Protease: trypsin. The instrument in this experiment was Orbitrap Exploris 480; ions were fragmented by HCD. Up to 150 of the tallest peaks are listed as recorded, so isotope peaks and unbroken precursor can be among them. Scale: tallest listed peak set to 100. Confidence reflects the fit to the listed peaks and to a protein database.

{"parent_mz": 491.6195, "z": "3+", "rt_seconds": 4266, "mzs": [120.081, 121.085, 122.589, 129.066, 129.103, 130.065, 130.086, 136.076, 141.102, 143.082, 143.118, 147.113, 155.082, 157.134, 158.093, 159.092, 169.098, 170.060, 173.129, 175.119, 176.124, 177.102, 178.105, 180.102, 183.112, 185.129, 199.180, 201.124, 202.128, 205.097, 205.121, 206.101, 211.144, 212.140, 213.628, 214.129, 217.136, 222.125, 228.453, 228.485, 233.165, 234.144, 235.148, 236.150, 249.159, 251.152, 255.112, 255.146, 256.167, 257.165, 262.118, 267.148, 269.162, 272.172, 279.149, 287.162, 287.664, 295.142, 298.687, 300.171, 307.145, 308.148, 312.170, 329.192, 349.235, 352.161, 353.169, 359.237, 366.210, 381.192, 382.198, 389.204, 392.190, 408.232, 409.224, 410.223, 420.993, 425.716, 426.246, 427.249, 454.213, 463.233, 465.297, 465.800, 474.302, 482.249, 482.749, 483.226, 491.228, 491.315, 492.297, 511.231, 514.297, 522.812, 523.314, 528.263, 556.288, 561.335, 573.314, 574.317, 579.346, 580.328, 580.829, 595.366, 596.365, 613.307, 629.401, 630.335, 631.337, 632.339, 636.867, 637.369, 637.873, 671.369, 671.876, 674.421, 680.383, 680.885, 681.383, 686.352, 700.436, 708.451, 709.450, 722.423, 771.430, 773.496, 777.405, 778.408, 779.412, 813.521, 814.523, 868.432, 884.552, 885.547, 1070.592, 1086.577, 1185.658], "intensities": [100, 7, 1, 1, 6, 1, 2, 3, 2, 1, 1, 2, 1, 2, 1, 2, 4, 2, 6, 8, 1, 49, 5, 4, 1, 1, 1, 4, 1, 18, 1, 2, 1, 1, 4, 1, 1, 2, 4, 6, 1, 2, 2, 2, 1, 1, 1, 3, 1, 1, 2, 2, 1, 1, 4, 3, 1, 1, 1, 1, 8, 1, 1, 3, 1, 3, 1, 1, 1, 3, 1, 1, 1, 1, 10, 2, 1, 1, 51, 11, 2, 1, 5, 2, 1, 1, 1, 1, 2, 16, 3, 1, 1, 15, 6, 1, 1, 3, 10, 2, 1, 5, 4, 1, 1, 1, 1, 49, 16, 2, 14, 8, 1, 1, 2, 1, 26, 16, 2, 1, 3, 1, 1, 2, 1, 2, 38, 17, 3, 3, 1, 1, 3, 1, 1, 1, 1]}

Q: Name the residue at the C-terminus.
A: It is arginine (R).

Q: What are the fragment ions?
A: 158.093 y1-NH3, 173.129 a2, 175.119 y1, 176.124 y1+i, 183.112 b2-H2O, 201.124 b2, 202.128 b2+i, 257.165 y2-NH3, 465.297 y8²⁺, 465.800 y8²⁺+i, 474.302 y4, 514.297 y9-NH3²⁺, 522.812 y9²⁺, 523.314 y9²⁺+i, 561.335 y5, 580.328 y10²⁺, 580.829 y10²⁺+i, 636.867 y11²⁺, 637.369 y11²⁺+i, 637.873 y11²⁺+2i, 671.876 y12-NH3²⁺, 674.421 y6, 680.383 y12²⁺, 680.885 y12²⁺+i, 681.383 y12²⁺+2i, 773.496 y7, 1086.577 b10

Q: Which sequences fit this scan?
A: LSLDDRVLSSLVR
ID confidence: confident
Runners-up: none close
Likely also present: GFFGFPGPR [z=2] - 205.097 b2, 272.172 y2, 329.192 y3, 426.246 y4, 573.314 y5, 630.335 y6, 777.405 y7